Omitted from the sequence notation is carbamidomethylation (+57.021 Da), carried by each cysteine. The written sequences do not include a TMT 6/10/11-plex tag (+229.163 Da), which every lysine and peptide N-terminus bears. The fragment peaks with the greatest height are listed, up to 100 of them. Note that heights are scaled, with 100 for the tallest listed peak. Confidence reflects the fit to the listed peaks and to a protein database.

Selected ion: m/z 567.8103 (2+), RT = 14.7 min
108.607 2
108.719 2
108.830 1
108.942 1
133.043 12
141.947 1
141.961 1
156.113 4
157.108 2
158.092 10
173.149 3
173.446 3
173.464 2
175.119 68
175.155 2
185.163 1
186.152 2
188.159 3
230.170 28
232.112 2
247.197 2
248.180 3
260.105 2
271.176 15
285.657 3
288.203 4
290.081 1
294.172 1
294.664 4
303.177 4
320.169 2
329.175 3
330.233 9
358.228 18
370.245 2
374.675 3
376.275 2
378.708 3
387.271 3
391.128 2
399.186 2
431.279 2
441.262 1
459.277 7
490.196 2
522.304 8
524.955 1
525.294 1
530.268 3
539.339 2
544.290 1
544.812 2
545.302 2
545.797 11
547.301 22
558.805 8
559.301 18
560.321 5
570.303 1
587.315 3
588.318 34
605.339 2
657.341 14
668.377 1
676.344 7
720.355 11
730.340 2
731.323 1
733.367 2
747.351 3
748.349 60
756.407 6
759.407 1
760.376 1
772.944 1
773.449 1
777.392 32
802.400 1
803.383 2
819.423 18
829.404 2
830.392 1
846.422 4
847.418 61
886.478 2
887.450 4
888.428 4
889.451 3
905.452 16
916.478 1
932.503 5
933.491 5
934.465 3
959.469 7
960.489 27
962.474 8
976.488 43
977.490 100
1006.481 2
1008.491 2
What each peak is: 133.043 imm C(cam), 157.108 y_1-18, 158.092 y_1-17, 175.119 y_1, 230.170 whole tag, 232.112 int. CV-28, 260.105 int. CV, 271.176 y_2-17, 288.203 y_2, 290.081 int. EC, 330.233 a_1, 358.228 b_1, 370.245 y_3-17, 387.271 y_3, 391.128 int. TEC, 431.279 a_2, 441.262 b_2-18, 459.277 b_2, 490.196 int. TECV, 547.301 y_4, 558.805 precursor-18(2+), 559.301 precursor-17(2+), 560.321 a_3, 570.303 b_3-18, 588.318 b_3, 676.344 y_5, 720.355 a_4, 730.340 b_4-18, 731.323 b_4-17, 748.349 b_4, 777.392 y_6, 819.423 a_5, 829.404 b_5-18, 830.392 b_5-17, 847.418 b_5
Ranked matches:
1) QTECVIR (very strong, 99%)
Modifications: only the fixed ones | Calculated monoisotopic mass: 1133.6066 Da | Explained intensity: 56% | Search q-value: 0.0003 | Order taken from the database: none

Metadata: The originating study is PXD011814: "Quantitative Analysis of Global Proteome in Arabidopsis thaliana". The sample is from Arabidopsis thaliana. Experimental condition: material: seedling. Proteins were cut into peptides with trypsin. Spectra were acquired by HCD fragmentation; the instrument was Q Exactive.